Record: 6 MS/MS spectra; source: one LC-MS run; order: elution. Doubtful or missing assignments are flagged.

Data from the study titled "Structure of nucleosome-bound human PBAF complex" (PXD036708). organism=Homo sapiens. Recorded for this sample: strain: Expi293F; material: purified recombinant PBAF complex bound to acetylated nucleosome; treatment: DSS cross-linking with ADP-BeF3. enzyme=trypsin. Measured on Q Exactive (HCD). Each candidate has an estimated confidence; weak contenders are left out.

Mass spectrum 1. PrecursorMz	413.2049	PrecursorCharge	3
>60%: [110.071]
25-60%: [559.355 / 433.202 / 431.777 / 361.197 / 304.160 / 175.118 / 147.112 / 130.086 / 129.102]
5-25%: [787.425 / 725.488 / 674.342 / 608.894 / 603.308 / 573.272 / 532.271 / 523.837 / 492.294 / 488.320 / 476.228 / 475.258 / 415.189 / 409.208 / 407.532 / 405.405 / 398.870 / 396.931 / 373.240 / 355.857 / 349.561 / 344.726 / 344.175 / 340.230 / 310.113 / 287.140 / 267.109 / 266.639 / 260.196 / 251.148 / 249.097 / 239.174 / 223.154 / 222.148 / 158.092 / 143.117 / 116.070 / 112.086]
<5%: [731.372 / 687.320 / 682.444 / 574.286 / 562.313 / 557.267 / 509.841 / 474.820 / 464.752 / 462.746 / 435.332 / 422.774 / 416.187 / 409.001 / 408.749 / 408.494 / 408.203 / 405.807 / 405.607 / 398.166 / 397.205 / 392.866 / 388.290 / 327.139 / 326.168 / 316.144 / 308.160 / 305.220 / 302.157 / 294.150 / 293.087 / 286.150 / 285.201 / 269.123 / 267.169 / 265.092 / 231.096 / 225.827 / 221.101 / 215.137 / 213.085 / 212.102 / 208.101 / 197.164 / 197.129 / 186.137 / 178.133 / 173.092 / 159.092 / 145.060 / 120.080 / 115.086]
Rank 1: EHIK(carb)NPDWR
Match confidence: uncertain
Competing matches: (carb)-EHIKNPDWR, outside chance
Assignments, assuming the first: 110.071: imm. H | 112.086: imm. R-NH3 | 158.092: y1-NH3+ | 159.092: imm. W | 175.118: y1+ | 249.097: b2-H2O+ | 267.109: b2+ | 287.140: y4++ | 344.175: y2-NH3+ | 361.197: y2+ | 407.532: prec-NH3+++ | 476.228: y3+ | 573.272: y4+ | 687.320: y5+

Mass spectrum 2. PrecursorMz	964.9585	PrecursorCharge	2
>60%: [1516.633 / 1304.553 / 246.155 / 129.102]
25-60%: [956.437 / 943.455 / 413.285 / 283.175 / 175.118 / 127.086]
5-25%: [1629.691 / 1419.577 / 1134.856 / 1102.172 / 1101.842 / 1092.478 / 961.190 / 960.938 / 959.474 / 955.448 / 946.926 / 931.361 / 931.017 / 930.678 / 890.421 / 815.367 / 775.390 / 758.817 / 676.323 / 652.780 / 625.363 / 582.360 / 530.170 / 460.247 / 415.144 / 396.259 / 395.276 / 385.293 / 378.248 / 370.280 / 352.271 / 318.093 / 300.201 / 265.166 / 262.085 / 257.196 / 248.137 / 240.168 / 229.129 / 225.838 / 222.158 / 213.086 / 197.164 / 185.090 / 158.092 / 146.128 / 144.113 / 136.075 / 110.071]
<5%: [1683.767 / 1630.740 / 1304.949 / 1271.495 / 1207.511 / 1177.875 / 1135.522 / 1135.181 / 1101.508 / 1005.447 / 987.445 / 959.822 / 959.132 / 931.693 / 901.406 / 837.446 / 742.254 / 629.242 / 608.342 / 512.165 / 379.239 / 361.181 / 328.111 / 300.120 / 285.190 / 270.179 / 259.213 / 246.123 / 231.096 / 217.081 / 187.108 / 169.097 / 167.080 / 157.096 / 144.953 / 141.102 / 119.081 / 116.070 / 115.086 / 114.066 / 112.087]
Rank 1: K(carb)KIPDPDSDDVSEVDAR
Match confidence: uncertain
Competing matches: KK(carb)IPDPDSDDVSEVDAR, uncertain
Assignments, assuming the first: 112.087: imm. R-NH3 | 144.113: a1+ | 158.092: y1-NH3+ | 169.097: int(VS-H2O) | 175.118: y1+ | 185.090: int(PD-CO) | 187.108: int(VS) | 213.086: int(PD) | 217.081: int(SE) | 229.129: y2-NH3+ | 246.155: y2+ | 283.175: b2-NH3+ | 300.120: int(PDS) | 300.201: b2+ | 318.093: int(DSD) | 328.111: int(DPD) | 361.181: y3+ | 385.293: a3+ | 395.276: b3-H2O+ | 396.259: b3-NH3+ | 413.285: b3+ | 415.144: int(DPDS) | 460.247: y4+ | 530.170: int(PDSDD) | 608.342: b5-NH3+ | 625.363: b5+ | 629.242: int(PDSDDV) | 652.780: y12++ | 676.323: y6+ | 758.817: y14++ | 775.390: y7+ | 815.367: y15++ | 837.446: b7+ | 890.421: y8+ | 956.437: prec-NH3++ | 1005.447: y9+ | 1092.478: y10+ | 1207.511: y11+ | 1304.553: y12+ | 1419.577: y13+ | 1516.633: y14+ | 1683.767: b15+

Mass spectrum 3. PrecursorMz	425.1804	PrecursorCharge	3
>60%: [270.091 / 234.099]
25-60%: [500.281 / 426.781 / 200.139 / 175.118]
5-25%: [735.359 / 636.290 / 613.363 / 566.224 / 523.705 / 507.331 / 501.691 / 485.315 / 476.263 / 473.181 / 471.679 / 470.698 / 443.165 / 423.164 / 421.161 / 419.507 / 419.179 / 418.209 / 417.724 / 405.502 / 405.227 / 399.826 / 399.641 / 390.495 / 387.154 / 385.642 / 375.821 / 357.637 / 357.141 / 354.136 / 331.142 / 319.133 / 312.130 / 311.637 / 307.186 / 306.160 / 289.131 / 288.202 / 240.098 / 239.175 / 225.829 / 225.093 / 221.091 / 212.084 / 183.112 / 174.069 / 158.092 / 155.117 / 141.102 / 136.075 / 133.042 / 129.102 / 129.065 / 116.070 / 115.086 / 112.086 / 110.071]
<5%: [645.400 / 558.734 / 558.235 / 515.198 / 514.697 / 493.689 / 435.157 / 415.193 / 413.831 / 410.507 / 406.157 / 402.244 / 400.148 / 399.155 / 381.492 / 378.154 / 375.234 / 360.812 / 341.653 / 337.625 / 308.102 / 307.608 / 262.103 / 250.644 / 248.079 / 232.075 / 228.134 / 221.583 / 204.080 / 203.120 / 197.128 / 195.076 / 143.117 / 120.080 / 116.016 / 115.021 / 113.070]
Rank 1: NLTGDVC(cam)AVMR, carrying a calcium ion in place of two protons (+37.947 Da) at an undetermined site
Match confidence: probable
Assignments: 112.086: imm. R-NH3 | 133.042: imm. C(cam) | 158.092: y1-NH3+ | 175.118: y1+ | 200.139: a2+ | 203.120: y3++ | 228.134: b2+ | 289.131: y2-NH3+ | 306.160: y2+ | 331.142: int(VC(cam)A) | 405.227: y3+ | 419.179: prec-H2O+++ | 419.507: prec-NH3+++ | 473.181: y8++ | 476.263: y4+ | 514.697: y9-H2O++ | 515.198: y9-H2O++ 13C | 523.705: y9++ | 636.290: y5+ | 735.359: y6+

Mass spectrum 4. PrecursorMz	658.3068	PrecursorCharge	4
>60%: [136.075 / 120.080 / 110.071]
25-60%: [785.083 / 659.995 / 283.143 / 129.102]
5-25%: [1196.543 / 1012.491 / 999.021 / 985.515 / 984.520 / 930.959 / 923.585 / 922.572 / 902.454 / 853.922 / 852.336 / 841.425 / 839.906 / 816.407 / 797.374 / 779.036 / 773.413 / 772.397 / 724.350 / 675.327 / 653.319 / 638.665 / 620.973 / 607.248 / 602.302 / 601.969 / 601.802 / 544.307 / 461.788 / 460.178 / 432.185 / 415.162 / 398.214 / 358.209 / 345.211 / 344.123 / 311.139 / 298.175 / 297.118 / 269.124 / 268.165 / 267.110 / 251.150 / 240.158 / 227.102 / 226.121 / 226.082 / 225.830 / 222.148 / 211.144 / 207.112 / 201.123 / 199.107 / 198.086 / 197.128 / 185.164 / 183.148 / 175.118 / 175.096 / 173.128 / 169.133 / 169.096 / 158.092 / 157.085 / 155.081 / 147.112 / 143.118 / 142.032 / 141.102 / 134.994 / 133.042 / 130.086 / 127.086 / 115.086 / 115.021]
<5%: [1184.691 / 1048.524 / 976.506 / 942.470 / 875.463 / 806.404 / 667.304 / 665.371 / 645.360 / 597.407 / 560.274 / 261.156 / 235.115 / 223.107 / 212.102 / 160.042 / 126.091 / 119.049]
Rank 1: D(-h2o)GAAYFYGPIFIHPEETEHEPTK
Match confidence: probable
Modifications: dehydration on D1
Monoisotopic mass: 2629.2125 Da
Assignments: 110.071: imm. H | 120.080: imm. F | 127.086: int(GP-CO) | 129.102: y1-H2O+ | 130.086: y1-NH3+ | 136.075: imm. Y | 147.112: y1+ | 155.081: int(GP) | 183.148: int(PI-CO) | 198.086: a3+ | 199.107: int(PT) | 211.144: int(PI) | 226.082: b3+ | 227.102: int(PE) | 251.150: int(IH) | 267.110: int(EH) | 268.165: int(GPI) | 269.124: a4+ | 283.143: int(YF-CO) | 297.118: b4+ | 311.139: int(YF) | 345.211: y3+ | 358.209: int(PIF) | 432.185: a5+ | 460.178: b5+ | 601.969: y15+++ | 602.302: y15+++ 13C | 607.248: b6+ | 620.973: y16+++ | 667.304: y11++ | 675.327: y17+++ | 724.350: y18+++ | 797.374: y13++ | 853.922: y14++ | 902.454: y15++ | 930.959: y16++ | 1012.491: y17++ | 1196.543: y10+

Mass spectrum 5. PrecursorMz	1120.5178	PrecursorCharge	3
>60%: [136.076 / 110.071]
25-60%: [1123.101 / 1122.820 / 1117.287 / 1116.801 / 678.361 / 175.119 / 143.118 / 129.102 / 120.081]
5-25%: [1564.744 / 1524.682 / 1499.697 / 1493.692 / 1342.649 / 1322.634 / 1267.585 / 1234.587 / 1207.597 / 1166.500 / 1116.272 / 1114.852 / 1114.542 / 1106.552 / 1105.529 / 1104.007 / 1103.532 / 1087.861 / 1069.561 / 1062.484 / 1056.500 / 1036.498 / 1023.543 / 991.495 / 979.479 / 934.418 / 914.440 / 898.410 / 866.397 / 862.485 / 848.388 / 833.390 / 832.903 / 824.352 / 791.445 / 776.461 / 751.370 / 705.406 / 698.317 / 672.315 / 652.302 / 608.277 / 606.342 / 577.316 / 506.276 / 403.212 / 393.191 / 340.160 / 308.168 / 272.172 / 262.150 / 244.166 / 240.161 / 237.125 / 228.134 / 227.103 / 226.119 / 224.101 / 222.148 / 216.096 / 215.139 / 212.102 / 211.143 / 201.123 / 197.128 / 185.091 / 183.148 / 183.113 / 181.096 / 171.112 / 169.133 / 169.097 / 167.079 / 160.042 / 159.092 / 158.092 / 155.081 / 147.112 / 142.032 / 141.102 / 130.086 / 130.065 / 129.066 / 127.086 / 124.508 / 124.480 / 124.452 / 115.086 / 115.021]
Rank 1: (cam)-LHSQEVDLGSAQGDGLMAGNDSEEALTALMSR
Match confidence: favoured
Competing matches: LH(cam)SQEVDLGSAQGDGLMAGNDSEEALTALMSR, outside chance
Assignments, assuming the first: 110.071: imm. H | 143.118: a1+ | 158.092: y1-NH3+ | 171.112: b1+ | 175.119: y1+ | 216.096: int(GSA) | 262.150: y2+ | 308.168: b2+ | 393.191: y3+ | 506.276: y4+ | 577.316: y5+ | 652.302: b5+ | 678.361: y6+ | 751.370: b6+ | 791.445: y7+ | 832.903: b16++ | 848.388: y16++ | 862.485: y8+ | 866.397: b7+ | 898.410: b17++ | 979.479: b8+ | 1036.498: b9+ | 1103.532: y10-NH3+ | 1105.529: b10-H2O+ | 1114.852: prec-NH3+++ | 1207.597: y11+ | 1322.634: b12+ | 1493.692: y14+ | 1564.744: y15+

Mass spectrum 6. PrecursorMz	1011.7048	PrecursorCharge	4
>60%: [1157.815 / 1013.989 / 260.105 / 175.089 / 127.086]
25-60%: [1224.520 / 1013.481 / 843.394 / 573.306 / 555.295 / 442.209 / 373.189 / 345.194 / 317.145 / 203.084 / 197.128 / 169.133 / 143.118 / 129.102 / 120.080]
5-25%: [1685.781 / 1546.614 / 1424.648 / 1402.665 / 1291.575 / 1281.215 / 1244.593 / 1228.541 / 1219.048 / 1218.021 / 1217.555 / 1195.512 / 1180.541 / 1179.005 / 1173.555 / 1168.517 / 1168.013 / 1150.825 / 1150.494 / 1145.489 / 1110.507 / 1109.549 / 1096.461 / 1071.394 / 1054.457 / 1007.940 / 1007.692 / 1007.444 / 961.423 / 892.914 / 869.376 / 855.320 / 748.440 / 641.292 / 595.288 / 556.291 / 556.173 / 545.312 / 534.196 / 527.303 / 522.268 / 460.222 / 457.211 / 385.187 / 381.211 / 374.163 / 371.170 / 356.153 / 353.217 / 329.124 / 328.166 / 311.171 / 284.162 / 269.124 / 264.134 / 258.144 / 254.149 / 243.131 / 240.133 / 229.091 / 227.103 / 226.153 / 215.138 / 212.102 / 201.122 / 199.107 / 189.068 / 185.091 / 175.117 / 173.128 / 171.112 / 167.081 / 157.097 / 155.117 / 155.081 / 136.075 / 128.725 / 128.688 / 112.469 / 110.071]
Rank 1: AMGISIPSPVMENNFVDLTEDTEEPKKTDVAEC(cam)GPGGS plus a sodium ion in place of a proton (+21.982 Da), site not determined
Match confidence: uncertain
Assignments: 120.080: imm. F | 175.089: a2+ | 203.084: b2+ | 212.102: int(GPG) | 240.133: int(GIS-H2O) | 258.144: int(GIS) | 260.105: b3+ | 269.124: int(GPGG) | 284.162: int(SPV) | 317.145: y4+ | 328.166: int(PVM) | 345.194: a4+ | 356.153: y5-H2O+ | 373.189: b4+ | 374.163: y5+ | 381.211: int(PSPV) | 442.209: b5-H2O+ | 457.211: int(PVME) | 460.222: b5+ | 534.196: y6+ | 545.312: a6+ | 555.295: b6-H2O+ | 573.306: b6+ | 641.292: int(PSPVME) | 855.320: y9+ | 1007.444: prec-NH3++++ | 1007.692: prec-NH3++++ 13C | 1007.940: prec-NH3++++ 13C2 | 1071.394: y11+ | 1096.461: y30+++ | 1179.005: y22++ | 1228.541: y23++ | 1424.648: y14+